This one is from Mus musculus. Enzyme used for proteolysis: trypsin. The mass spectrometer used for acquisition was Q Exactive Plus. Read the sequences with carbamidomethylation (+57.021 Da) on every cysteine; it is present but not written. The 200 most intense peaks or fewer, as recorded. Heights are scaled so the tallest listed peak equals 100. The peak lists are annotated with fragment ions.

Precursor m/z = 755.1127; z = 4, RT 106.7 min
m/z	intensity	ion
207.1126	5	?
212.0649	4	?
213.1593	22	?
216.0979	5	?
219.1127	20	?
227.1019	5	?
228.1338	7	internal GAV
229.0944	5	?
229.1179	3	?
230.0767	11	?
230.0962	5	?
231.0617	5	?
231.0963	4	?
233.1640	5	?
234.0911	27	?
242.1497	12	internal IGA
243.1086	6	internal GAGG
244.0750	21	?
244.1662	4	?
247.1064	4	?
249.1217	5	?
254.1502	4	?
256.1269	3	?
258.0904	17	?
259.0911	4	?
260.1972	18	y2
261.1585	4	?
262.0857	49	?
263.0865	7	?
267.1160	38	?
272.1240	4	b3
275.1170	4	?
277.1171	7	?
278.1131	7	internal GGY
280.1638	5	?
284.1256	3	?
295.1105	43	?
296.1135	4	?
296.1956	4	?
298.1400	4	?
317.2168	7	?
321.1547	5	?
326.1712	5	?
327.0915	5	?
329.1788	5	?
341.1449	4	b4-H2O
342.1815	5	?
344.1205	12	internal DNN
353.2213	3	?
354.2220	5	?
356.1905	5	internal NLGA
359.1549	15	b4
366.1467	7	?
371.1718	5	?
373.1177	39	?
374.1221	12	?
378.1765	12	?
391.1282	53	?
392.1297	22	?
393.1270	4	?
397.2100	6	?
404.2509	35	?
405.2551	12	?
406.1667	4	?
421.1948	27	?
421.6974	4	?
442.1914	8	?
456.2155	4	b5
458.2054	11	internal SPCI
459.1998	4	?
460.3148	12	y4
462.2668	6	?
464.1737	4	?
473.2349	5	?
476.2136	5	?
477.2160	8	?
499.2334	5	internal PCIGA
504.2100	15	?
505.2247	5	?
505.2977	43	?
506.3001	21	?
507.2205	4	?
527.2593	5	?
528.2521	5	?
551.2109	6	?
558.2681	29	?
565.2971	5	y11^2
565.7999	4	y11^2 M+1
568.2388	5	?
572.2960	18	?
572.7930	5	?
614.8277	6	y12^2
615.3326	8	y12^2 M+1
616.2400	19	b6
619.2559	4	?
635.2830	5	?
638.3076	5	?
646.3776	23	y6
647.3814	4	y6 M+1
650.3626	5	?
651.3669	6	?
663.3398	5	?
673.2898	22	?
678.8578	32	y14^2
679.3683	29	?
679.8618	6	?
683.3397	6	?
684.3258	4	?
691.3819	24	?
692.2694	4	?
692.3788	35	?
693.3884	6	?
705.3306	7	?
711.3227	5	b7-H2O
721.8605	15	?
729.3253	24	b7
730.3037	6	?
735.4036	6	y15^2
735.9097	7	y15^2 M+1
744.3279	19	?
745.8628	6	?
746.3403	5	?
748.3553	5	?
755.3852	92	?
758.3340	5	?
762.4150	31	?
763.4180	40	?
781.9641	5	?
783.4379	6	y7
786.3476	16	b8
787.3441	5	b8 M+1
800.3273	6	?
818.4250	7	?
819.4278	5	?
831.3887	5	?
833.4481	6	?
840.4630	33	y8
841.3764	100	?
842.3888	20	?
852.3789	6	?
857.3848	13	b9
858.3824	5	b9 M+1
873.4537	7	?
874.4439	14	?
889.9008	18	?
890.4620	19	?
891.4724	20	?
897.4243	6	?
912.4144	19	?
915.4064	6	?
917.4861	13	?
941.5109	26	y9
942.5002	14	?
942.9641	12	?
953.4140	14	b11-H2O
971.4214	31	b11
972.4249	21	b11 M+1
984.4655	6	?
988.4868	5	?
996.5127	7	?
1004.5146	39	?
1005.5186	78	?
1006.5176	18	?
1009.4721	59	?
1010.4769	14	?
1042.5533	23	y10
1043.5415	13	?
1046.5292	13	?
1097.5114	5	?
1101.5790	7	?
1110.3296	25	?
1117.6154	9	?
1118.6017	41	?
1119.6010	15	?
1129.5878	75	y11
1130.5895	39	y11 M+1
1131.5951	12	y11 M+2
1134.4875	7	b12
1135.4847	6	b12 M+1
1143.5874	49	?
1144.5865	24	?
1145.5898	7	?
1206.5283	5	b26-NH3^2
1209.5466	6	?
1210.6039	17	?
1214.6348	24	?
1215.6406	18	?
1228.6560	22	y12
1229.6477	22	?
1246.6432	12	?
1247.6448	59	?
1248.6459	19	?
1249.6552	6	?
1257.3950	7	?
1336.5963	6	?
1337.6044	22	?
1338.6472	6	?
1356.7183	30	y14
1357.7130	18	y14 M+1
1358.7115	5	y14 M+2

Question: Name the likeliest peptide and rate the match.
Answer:
#1 VGDSPCIGAGGYADNNLGAVSTTGHGESILK (prob. 99%)
Likely also present: CTELNQAWTSLGK (2+, m/z 754.36): b2 at 262.09, y3 at 317.22, b3 at 391.13, y4 at 404.25, b4 at 504.21, y5 at 505.30, y6 at 691.38, y7 at 762.42, y9 at 1004.51, y11 at 1246.64